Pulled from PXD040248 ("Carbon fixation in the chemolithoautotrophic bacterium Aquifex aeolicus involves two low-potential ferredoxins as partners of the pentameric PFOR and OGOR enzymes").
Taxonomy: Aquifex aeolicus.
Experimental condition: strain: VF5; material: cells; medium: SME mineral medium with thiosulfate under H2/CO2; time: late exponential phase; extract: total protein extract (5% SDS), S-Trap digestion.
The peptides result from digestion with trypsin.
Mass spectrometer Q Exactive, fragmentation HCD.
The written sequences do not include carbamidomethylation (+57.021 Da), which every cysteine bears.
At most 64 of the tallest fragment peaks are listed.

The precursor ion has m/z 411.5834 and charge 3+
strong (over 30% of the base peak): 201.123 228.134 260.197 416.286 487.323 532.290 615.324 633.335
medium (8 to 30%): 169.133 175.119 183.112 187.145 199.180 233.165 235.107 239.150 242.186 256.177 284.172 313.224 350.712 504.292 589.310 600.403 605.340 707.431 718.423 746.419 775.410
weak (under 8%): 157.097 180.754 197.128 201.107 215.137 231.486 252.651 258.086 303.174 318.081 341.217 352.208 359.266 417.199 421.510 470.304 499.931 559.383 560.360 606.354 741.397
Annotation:
m/z 260.197: y2
m/z 359.266: y3
m/z 416.286: y4
m/z 487.323: y5
m/z 600.403: y6
m/z 256.177: b2
m/z 532.290: b4
m/z 633.335: b5
m/z 746.419: b6
m/z 242.186: y2-H2O
m/z 239.150: b2-NH3
m/z 615.324: b5-H2O
m/z 504.292: a4
m/z 605.340: a5
m/z 718.423: a6
m/z 157.097: int GV
m/z 187.145: int TL-CO
m/z 197.128: int TL-H2O
m/z 215.137: int TL
m/z 228.134: int AGV
m/z 341.217: int LAGV
Likeliest peptide: VRFETLAGVIK, very high
Species: Aquifex aeolicus; Stretches of unproven order: V1-R2, F3-E4, I10-K11